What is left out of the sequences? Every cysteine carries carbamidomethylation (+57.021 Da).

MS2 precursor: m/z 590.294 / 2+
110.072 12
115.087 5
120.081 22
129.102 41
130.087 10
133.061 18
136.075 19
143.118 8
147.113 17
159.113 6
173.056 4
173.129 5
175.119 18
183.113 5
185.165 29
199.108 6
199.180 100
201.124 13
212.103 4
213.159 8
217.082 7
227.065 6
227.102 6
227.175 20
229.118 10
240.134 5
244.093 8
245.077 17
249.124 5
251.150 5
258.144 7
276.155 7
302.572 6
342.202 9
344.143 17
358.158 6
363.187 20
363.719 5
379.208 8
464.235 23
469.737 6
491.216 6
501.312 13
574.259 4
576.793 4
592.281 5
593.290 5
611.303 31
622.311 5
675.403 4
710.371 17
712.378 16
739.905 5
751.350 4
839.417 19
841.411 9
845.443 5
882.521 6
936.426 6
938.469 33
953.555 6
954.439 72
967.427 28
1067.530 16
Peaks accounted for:
ion	m/z
y1	175.12
y4	622.31
y5	751.35
y7	967.43
b2	213.16
a2	185.17
immonium F	120.08
Possible peptides:
1. VISEENFWR (90%)
Modifications: none
Molecular formula: C54H78N14O16
Matched intensity: 13%
Backbone bonds with an ion: 4 of 8
Protein match: Uncharacterized protein (GEV33_008559, A0A8J6HGZ8)
Position in protein: 1082-1090
Precursor neutral mass: 1178.573 Da
Stretches of unproven order: V1-I2, S3-E4, N6-W8

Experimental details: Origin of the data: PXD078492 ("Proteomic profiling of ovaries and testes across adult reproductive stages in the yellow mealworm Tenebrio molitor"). Taxonomy: Tenebrio molitor. Experimental condition: material: ovary; time: 1 days post-eclosion. Protease: trypsin. The fragmentation method was HCD, and the measurements were made on Q Exactive HF.